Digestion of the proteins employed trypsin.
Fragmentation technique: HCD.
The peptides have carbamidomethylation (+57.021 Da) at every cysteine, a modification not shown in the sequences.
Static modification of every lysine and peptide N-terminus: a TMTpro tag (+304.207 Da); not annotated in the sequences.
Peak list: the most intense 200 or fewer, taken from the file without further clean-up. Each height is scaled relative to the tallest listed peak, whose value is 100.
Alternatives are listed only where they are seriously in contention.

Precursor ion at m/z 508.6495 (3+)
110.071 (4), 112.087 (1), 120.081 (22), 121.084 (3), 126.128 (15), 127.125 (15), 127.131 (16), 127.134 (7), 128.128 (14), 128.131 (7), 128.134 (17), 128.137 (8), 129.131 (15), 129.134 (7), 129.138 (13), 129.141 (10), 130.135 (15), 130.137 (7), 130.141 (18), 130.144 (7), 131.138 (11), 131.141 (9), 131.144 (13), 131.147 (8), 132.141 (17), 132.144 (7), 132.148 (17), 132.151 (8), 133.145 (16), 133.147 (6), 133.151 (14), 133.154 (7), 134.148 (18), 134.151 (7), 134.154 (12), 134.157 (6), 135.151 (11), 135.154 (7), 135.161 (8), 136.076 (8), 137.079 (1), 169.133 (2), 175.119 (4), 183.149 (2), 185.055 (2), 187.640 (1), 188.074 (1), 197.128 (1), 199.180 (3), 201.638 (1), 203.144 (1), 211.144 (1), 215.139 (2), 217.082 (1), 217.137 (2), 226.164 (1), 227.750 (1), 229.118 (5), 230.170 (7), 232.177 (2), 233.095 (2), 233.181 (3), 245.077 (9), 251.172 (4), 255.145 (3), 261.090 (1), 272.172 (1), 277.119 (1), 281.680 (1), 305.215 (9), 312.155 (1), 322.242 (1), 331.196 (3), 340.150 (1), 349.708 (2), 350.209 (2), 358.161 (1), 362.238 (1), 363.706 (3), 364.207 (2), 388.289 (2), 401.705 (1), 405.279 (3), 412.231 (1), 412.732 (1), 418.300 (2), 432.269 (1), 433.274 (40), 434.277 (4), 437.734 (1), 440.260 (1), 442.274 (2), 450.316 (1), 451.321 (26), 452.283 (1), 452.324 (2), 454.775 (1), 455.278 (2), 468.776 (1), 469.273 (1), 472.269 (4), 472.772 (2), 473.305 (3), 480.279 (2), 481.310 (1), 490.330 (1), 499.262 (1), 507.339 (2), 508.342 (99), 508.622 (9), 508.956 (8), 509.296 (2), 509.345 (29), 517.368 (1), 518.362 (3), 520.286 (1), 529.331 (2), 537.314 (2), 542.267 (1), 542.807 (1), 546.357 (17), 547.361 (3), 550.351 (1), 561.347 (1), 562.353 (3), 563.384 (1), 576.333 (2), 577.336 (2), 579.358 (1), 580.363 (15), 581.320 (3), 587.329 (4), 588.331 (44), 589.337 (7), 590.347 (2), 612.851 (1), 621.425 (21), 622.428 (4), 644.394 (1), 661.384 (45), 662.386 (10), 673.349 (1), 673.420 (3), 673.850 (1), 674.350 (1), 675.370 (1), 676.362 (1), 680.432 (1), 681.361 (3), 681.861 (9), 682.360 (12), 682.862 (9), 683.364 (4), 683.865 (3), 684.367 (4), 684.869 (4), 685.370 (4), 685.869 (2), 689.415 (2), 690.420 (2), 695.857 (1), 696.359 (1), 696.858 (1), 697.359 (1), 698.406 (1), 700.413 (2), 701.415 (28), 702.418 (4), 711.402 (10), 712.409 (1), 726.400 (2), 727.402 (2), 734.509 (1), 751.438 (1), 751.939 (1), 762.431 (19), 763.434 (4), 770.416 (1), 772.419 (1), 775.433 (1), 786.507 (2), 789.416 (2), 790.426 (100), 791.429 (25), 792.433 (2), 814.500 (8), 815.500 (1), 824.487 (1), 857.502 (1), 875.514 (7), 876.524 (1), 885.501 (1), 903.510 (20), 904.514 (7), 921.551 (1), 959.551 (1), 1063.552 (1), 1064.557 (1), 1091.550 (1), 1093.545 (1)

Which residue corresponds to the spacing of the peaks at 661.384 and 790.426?
The residue mass of glutamate (E) is 129.043, which matches the gap of 129.042.

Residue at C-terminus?
Lysine, written K.

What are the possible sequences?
{"QIDELLGK": 0.98}

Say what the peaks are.
451.321 (y1), 226.164 (y1++), 621.425 (y3), 734.509 (y4), 433.274 (b1), 546.357 (b2), 661.384 (b3), 790.426 (b4), 903.510 (b5), 490.330 (y2-H2O), 529.331 (b2-NH3), 772.419 (b4-H2O), 885.501 (b5-H2O), 405.279 (a1), 518.362 (a2), 762.431 (a4), 875.514 (a5), 217.082 (internal-DE-CO), 229.118 (internal-ID), 245.077 (internal-DE), 340.150 (internal-IDE-H2O), 358.161 (internal-IDE), 305.215 (cleaved tag), 126.128 (reporter ion), 127.125 (reporter ion), 127.131 (reporter ion), 127.134 (reporter ion), 128.128 (reporter ion), 128.131 (reporter ion), 128.134 (reporter ion), 128.137 (reporter ion), 129.131 (reporter ion), 129.134 (reporter ion), 129.138 (reporter ion), 129.141 (reporter ion), 130.135 (reporter ion), 130.137 (reporter ion), 130.141 (reporter ion), 130.144 (reporter ion), 131.138 (reporter ion), 131.141 (reporter ion), 131.144 (reporter ion), 131.147 (reporter ion), 132.141 (reporter ion), 132.144 (reporter ion), 132.148 (reporter ion), 132.151 (reporter ion), 133.145 (reporter ion), 133.147 (reporter ion), 133.151 (reporter ion), 133.154 (reporter ion), 134.148 (reporter ion), 134.151 (reporter ion), 134.154 (reporter ion), 134.157 (reporter ion), 135.151 (reporter ion), 135.154 (reporter ion), 135.161 (reporter ion), 434.277 (b1 13C), 452.324 (y1 13C), 547.361 (b2 13C), 622.428 (y3 13C), 662.386 (b3 13C), 763.434 (a4 13C), 791.429 (b4 13C), 792.433 (b4 13C2), 876.524 (a5 13C), 904.514 (b5 13C)

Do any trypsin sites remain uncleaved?
None.

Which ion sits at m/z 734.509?
m/z 734.509, ion y4, the last 4 residues (LLGK), charge 1+.

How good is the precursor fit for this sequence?
Compared with the calculated m/z (508.6478), the error amounts to +3.3 ppm.

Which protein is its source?
AT-rich interactive domain-containing protein 4B (ARID4B, Q4LE39), residues 168 to 175.